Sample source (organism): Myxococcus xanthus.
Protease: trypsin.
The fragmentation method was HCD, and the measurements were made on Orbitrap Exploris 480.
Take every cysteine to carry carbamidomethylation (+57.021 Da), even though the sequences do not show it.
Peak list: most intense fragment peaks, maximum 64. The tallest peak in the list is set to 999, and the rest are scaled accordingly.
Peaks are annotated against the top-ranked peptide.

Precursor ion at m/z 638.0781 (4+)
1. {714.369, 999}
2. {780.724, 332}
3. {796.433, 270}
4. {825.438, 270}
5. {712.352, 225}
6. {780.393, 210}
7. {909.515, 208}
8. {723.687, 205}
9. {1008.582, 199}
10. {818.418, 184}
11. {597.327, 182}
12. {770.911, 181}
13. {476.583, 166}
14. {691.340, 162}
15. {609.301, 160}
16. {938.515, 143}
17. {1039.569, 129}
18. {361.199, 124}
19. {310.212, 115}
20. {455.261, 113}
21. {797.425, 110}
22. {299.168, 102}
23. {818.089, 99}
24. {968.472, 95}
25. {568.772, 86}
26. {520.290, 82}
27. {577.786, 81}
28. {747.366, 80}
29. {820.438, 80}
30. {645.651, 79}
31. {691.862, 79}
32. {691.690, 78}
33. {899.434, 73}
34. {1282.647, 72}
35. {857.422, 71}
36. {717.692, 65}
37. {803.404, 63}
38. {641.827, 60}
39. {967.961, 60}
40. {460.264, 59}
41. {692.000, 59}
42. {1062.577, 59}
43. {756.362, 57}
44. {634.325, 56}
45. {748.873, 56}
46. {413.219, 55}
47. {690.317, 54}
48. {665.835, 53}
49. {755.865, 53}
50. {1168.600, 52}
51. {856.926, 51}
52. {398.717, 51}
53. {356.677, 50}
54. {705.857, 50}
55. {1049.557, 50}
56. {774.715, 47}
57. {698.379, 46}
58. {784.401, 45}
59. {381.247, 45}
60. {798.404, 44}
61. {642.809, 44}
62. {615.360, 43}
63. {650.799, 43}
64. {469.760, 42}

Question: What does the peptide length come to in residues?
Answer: Length: 22 residues.

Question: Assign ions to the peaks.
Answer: y2 +WR at 361.199 | y3 +V at 460.264 | y4 +H at 597.327 | y4^2 at 299.168 | y5 +D at 712.352 | y5^2 at 356.677 | y6 +L at 825.438 | y6^2 at 413.219 | y7 +L at 938.515 | y7^2 at 469.760 | y8 +T at 1039.569 | y8^2 at 520.290 | y9 +E at 1168.600 | y10 +N at 1282.647 | y10^2 at 641.827 | y11^2 +L at 698.379 | y13^2 +AT at 784.401 | y15^2 +DD at 899.434 | y16^2 +H at 967.961 | y16^3 at 645.651 | y18^3 +PH at 723.687 | y19^3 +A at 747.366 | y20^3 +V at 780.393 | y21^3 +L at 818.089 | b3 +PLV at 310.212 | b4 +A at 381.247 | b6 +PH at 615.360 | b11^2 at 577.786 | b12^2 +L at 634.325 | b13^2 +N at 691.340 | b14^2 +E at 755.865 | b11-18^2 at 568.772 | b18-17^2 at 968.472 | b14^2 M+1 at 756.362 | y20^3 M+1 at 780.724 | y21^3 M+1 at 818.418

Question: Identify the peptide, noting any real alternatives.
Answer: PLVAPHHDDATLNETLLDHVWR
Conf.: near certain, 99%